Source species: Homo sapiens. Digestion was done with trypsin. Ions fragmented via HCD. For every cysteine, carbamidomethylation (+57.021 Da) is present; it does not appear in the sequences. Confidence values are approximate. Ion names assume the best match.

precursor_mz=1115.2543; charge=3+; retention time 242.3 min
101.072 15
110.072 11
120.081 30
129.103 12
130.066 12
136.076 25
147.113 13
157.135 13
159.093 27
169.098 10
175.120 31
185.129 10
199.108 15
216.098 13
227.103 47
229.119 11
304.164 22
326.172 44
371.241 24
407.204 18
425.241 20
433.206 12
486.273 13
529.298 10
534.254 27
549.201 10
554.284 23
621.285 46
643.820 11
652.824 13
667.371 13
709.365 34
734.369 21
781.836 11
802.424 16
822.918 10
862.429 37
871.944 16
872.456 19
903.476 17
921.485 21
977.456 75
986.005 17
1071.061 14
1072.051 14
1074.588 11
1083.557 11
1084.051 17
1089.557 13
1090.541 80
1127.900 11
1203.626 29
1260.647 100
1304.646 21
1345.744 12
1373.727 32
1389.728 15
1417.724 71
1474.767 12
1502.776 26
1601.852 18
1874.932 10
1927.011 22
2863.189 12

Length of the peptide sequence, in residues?
Its length is 29 residues.

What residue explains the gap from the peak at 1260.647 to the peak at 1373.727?
The two peaks differ by 113.080; this matches leucine or isoleucine (L/I), residue mass 113.084.

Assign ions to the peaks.
y1 at 175.120; y2 at 304.164; y3 at 433.206; y4 at 534.254; y5 at 621.285; y6 at 734.369; y7 at 862.429; y8 at 977.456; y9 at 1090.541; y10 at 1203.626; y11 at 1260.647; y12 at 1373.727; y13 at 1502.776; y14 at 1601.852; y17 at 1927.011; b3 at 407.204; b7 at 802.424; b8 at 903.476; b9 at 1089.557; b11 at 1304.646; b11++ at 652.824; b12 at 1417.724; b12++ at 709.365; b15++ at 871.944; b16++ at 921.485; b17++ at 986.005; b19++ at 1071.061; b11-H2O++ at 643.820; a12 at 1389.728; internal PA at 169.098; internal PE-CO at 199.108; internal SQ at 216.098; internal PE at 227.103; internal EV at 229.119; internal PEV at 326.172; internal PEVV at 425.241; internal PEVVE at 554.284; internal PEVVEL at 667.371; immonium Q at 101.072; immonium Y at 136.076; immonium W at 159.093

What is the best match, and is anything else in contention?
#1 SYRPAQVTWSQLPEVVELGILDQLSTEER (99%)

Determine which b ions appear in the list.
b3, b7, b8, b9, b11, b12, b15, b16, b17 and b19.

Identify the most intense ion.
m/z 1260.647 represents y11, namely the last 11 residues (GILDQLSTEER), charge 1+.

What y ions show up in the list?
y1, y2, y3, y4, y5, y6, y7, y8, y9, y10, y11, y12, y13, y14 and y17.

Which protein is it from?
Rho guanine nucleotide exchange factor 16 (ARHGEF16, Q5VV41), residues 255 to 283.